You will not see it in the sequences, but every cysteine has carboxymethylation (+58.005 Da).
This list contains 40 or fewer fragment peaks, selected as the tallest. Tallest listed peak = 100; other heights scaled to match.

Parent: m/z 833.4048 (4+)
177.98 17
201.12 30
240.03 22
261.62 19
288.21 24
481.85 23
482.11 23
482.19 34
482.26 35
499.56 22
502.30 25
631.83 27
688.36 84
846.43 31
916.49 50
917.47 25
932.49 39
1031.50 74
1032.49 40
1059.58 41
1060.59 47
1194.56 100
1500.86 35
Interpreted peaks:
ion	m/z
y2	288.21
y4	502.30
y6	688.36
y8	916.49
y9	1031.50
y10	1194.56
b8	932.49
SL internal	201.12
Candidate sequences: {"TEEKPIFSLDTVASAESMSIYDDIDADVLR": "uncertain"}
Measured neutral mass: 3329.590 Da

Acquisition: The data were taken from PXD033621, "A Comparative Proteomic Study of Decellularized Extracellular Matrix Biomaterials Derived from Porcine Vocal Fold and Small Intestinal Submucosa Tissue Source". Derived from Sus scrofa. Recorded for this sample: material: vocal fold; treatment: decellularized. The digest was prepared with trypsin. Which instrument? Orbitrap Fusion.